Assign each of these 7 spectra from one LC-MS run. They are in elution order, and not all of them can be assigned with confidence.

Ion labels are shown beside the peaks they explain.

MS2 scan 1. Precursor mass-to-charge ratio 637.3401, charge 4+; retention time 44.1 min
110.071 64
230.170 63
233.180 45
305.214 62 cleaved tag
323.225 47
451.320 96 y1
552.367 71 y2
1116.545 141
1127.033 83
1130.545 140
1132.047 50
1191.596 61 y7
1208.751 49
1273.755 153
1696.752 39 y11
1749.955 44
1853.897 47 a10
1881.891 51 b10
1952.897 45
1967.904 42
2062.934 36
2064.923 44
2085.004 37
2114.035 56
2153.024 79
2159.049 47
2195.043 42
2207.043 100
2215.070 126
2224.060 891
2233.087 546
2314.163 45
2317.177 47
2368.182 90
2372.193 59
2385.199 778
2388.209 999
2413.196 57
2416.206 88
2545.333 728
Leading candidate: [+304.2071]-LK[+304.2071]SEC[+57.0215]ESQEC[+57.0215]ITK[+304.2071] + a sodium ion in place of a proton (+21.982 Da) (site open) - 0.40; something unlisted - 0.60

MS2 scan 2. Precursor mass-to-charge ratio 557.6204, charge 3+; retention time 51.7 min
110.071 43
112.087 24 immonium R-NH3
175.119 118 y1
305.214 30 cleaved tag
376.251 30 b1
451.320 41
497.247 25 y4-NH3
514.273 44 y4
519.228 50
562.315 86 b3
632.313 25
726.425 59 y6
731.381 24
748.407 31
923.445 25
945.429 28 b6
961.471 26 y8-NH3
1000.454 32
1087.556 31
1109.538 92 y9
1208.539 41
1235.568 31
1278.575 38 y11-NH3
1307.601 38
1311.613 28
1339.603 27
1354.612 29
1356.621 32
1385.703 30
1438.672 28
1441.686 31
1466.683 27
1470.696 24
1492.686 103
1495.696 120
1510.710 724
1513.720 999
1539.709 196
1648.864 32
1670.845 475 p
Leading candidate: [+304.2071]-AGEMTEVLPNQR + a sodium ion in place of a proton (+21.982 Da) (site open) - 0.40; something unlisted - 0.60

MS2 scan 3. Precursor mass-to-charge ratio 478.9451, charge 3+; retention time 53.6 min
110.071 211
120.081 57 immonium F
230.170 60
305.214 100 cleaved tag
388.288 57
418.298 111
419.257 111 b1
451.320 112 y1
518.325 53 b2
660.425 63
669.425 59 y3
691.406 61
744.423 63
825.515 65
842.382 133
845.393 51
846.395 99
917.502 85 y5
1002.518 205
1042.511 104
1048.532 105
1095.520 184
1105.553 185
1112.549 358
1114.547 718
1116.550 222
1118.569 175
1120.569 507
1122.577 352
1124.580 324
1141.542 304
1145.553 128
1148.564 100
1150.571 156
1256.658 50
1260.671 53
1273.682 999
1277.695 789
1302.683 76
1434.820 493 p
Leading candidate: [+304.2071]-NVPEAFK[+304.2071] + a sodium ion in place of a proton (+21.982 Da) (site open) - 0.40; something unlisted - 0.60

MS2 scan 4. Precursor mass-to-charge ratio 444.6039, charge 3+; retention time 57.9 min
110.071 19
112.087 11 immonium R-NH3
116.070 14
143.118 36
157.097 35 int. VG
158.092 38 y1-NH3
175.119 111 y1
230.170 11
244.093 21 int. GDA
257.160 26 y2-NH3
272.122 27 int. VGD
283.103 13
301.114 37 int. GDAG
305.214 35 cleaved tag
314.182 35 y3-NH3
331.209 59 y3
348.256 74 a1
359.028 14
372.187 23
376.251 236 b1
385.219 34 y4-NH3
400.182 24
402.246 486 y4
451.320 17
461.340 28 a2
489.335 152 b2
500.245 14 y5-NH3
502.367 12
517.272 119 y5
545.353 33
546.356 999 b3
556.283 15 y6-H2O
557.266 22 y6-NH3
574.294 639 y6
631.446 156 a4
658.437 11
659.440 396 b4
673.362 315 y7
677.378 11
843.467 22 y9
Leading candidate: [+304.2071]-AIGIVGDAGVR - 0.99
Protein match: V-type proton ATPase 16 kDa proteolipid subunit c (Atp6v0c, P63081); Species: Rattus norvegicus

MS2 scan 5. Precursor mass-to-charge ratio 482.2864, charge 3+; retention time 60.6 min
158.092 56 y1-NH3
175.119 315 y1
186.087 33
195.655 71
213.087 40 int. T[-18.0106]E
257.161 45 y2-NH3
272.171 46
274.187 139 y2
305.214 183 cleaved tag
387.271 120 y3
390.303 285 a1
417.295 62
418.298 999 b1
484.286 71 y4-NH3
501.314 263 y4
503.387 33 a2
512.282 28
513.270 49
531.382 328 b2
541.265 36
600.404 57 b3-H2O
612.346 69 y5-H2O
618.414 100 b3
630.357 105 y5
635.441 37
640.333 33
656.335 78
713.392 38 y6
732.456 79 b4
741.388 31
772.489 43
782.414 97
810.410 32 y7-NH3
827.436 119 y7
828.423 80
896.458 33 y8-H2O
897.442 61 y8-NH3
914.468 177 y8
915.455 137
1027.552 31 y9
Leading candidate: [+304.2071]-IISNT[-18.0106]ENLVR - 0.85; [+304.2071]-IISNTE[-18.0106]NLVR - 0.05

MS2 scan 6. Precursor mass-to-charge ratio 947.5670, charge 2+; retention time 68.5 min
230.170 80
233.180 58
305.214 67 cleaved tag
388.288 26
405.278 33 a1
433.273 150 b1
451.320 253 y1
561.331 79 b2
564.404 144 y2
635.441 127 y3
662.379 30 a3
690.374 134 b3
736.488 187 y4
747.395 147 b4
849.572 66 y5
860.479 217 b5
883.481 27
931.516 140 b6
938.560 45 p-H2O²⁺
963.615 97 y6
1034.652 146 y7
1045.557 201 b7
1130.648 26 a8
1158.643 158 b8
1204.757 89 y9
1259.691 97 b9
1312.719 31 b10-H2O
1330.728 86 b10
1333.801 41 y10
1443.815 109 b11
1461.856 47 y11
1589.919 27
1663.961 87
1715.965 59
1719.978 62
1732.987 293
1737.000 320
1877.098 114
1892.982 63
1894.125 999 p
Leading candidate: [+304.2071]-QQEGIANITALK[+304.2071] - 0.99

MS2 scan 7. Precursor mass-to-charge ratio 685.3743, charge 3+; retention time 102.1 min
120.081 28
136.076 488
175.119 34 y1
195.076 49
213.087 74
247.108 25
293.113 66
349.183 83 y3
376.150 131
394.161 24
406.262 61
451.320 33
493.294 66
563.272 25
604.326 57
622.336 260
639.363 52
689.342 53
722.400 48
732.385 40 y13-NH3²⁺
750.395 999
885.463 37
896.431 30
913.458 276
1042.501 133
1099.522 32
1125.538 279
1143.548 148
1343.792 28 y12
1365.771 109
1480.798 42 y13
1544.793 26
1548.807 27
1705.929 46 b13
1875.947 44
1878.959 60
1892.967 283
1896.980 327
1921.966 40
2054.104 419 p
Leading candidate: [+304.2071]-GPDDLQSLVLLLDSSR + a sodium ion in place of a proton (+21.982 Da) (site open) - 0.20; [+304.2071]-TSGSLLSPSSC[+57.0215]RWRR - 0.10; something unlisted - 0.70

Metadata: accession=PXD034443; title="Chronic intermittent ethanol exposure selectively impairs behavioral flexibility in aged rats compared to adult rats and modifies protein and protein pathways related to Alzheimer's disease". This one is from Rattus norvegicus. Sample conditions: material: hippocampus; time: aged (70 weeks old at start); tmt mix: ethanol gavage and water gavage rats; fraction: 17. For digestion, trypsin was used. Measurements were performed with Q Exactive HF as the instrument.